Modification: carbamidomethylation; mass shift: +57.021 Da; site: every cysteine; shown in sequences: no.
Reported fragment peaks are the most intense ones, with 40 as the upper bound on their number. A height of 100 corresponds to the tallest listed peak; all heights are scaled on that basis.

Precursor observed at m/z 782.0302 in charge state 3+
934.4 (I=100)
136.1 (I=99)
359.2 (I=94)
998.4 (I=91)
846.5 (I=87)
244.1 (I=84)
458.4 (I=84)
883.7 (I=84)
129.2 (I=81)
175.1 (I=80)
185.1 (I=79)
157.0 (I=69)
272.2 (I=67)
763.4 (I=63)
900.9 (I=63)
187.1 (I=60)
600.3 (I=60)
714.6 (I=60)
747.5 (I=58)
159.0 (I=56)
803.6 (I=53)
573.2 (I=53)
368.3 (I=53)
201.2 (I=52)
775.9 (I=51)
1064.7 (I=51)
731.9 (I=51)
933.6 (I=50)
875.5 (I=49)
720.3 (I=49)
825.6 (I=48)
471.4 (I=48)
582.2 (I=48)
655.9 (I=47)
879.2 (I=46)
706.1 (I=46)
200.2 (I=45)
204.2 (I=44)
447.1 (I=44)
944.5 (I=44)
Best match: KGGEVEFVSADQVDYM[Oxidation]DVSPR
Match confidence: very high
Modifications: oxidation on M16
Calculated monoisotopic mass: 2343.0689 Da
Cleavages seen: 12 of 20
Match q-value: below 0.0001
Taxon: Mycolicibacterium smegmatis
Stretches of unproven order: K1-V5, A10-V13, D14-Y15
Marked peaks:
- 136.1: imm(Y)
- 359.2: y3
- 998.4: y8
- 846.5: b8
- 458.4: y4
- 175.1: y1
- 272.2: y2
- 600.3: b6
- 747.5: b7
- 573.2: y5
- 933.6: b9
- 720.3: y6
- 471.4: b5

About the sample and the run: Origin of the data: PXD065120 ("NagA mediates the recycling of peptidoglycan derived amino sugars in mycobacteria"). The biological source of the sample is Mycolicibacterium smegmatis. Sample conditions: material: whole cells; medium: Middlebrook 7H9; time: mid-exponential phase (OD600 0.8); genotype: nagA deletion mutant. Enzyme used for proteolysis: trypsin. Data acquired on Orbitrap Fusion. Fragment m/z values are accurate only to about 0.5.